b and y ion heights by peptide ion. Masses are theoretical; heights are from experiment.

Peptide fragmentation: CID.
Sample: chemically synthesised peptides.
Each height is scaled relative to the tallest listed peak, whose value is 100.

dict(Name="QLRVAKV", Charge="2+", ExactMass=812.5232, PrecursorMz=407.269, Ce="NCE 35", mz=np.array([246.181, 348.729, 398.251, 568.357, 572.388, 696.452]), relInt=np.array([2, 5, 100, 5, 1, 2]), annotation=["y2", "b6 2+", "b3", "b5", "y5", "b6"])

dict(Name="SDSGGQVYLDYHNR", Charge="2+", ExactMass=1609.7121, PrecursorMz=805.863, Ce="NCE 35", mz=np.array([289.162, 290.098, 426.221, 532.200, 540.267, 589.284, 604.296, 631.268, 632.807, 661.786, 704.311, 704.834, 718.807, 762.347, 794.332, 817.395, 907.416, 980.458, 1022.443, 1079.527, 1185.506, 1207.585, 1264.607, 1321.628, 1322.565, 1436.608]), relInt=np.array([5, 2, 15, 6, 2, 46, 4, 14, 10, 15, 100, 51, 1, 4, 9, 39, 10, 96, 11, 39, 5, 4, 3, 2, 10, 5]), annotation=["y2", "b3", "y3", "b6", "y8 2+", "y4", "y9 2+", "b7", "y10 2+", "b12 2+", "y5", "y12 2+", "b13 2+", "y13 2+", "b8", "y6", "b9", "y7", "b10", "y8", "b11", "y9", "y10", "y11", "b12", "b13"])

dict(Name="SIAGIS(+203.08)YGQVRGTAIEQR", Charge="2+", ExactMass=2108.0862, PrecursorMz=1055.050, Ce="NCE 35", mz=np.array([303.178, 432.220, 442.266, 545.304, 607.834, 616.341, 689.365, 717.389, 732.377, 774.410, 834.421, 839.444, 890.963, 895.441, 919.474, 930.512, 954.992, 1011.534, 1029.580, 1214.660, 1335.690, 1493.759, 1677.881, 1806.923, 1934.982]), relInt=np.array([6, 2, 1, 2, 2, 3, 4, 2, 2, 18, 2, 1, 1, 1, 4, 3, 100, 2, 1, 1, 6, 1, 2, 31, 6]), annotation=["y2", "y3", "b5", "y4", "y11 2+", "y5", "y12 2+", "y6", "b6", "y7", "y13 2+", "b15 2+", "y14 2+", "b7", "y15 2+", "y8", "y16 2+", "y17 2+", "y9", "y11", "b11", "b13", "b15", "b16", "b17"])

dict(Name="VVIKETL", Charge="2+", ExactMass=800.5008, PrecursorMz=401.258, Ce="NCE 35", mz=np.array([132.102, 199.144, 312.228, 490.287, 603.371, 670.413, 702.440]), relInt=np.array([1, 36, 3, 7, 100, 6, 3]), annotation=["y1", "b2", "b3", "y4", "y5", "b6", "y6"])

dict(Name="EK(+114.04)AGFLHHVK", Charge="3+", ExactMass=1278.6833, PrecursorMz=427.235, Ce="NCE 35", mz=np.array([147.113, 246.181, 260.653, 317.195, 324.161, 372.188, 380.703, 383.240, 390.729, 419.240, 443.225, 449.233, 454.759, 500.246, 517.762, 520.299, 567.296, 575.828, 633.383, 647.315, 760.399]), relInt=np.array([11, 11, 20, 15, 1, 13, 2, 100, 8, 10, 2, 3, 34, 2, 17, 37, 66, 28, 8, 3, 1]), annotation=["y1", "y2", "y4 2+", "y5 2+", "b5 2+", "b2", "b6 2+", "y3", "y6 2+", "y7 2+", "b3", "b7 2+", "y8 2+", "b4", "b8 2+", "y4", "b9 2+", "y9 2+", "y5", "b5", "b6"])

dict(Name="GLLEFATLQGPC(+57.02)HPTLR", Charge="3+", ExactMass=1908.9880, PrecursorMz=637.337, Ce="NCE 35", mz=np.array([284.197, 392.200, 413.239, 440.727, 469.237, 486.303, 533.267, 560.308, 589.809, 623.362, 631.345, 675.851, 732.393, 749.385, 813.906, 845.477, 870.448, 880.446, 937.467, 973.535, 1030.557]), relInt=np.array([10, 3, 14, 37, 84, 6, 29, 14, 24, 4, 7, 56, 6, 100, 67, 15, 26, 2, 3, 20, 11]), annotation=["b3", "y6 2+", "b4", "y7 2+", "y8 2+", "y4", "y9 2+", "b5", "y10 2+", "y5", "b6", "y12 2+", "b7", "y13 2+", "y14 2+", "b8", "y15 2+", "y7", "y8", "b9", "b10"])

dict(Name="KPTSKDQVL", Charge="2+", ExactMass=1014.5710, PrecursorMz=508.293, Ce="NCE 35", mz=np.array([226.155, 231.170, 327.203, 329.182, 359.229, 393.211, 395.719, 414.235, 442.745, 444.245, 542.330, 657.357, 689.383, 785.415, 790.430, 887.483]), relInt=np.array([36, 6, 6, 8, 3, 6, 3, 8, 100, 50, 8, 14, 8, 11, 25, 69]), annotation=["b2", "y2", "b3", "b6 2+", "y3", "b7 2+", "y7 2+", "b4", "b8 2+", "y8 2+", "b5", "b6", "y6", "b7", "y7", "y8"])

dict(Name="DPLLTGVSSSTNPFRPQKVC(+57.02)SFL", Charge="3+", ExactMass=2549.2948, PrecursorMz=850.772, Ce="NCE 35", mz=np.array([326.171, 439.255, 540.303, 567.808, 597.324, 641.342, 689.869, 696.393, 746.890, 753.396, 783.425, 786.904, 797.414, 835.431, 840.930, 870.457, 884.446, 899.460, 927.962, 957.489, 977.496, 978.508, 1006.007, 1013.042, 1056.531, 1058.536, 1113.073, 1136.573, 1169.615, 1172.579]), relInt=np.array([7, 9, 9, 3, 4, 2, 7, 12, 6, 2, 7, 4, 7, 3, 10, 2, 20, 3, 45, 3, 15, 6, 59, 2, 100, 2, 30, 2, 5, 2]), annotation=["b3", "b4", "b5", "y9 2+", "b6", "y10 2+", "y11 2+", "b7", "y12 2+", "y6", "b8", "b15 2+", "y13 2+", "b16 2+", "y14 2+", "b9", "y15 2+", "b17 2+", "y16 2+", "b10", "y17 2+", "y8", "y18 2+", "b19 2+", "y19 2+", "b11", "y20 2+", "b21 2+", "y21 2+", "b12"])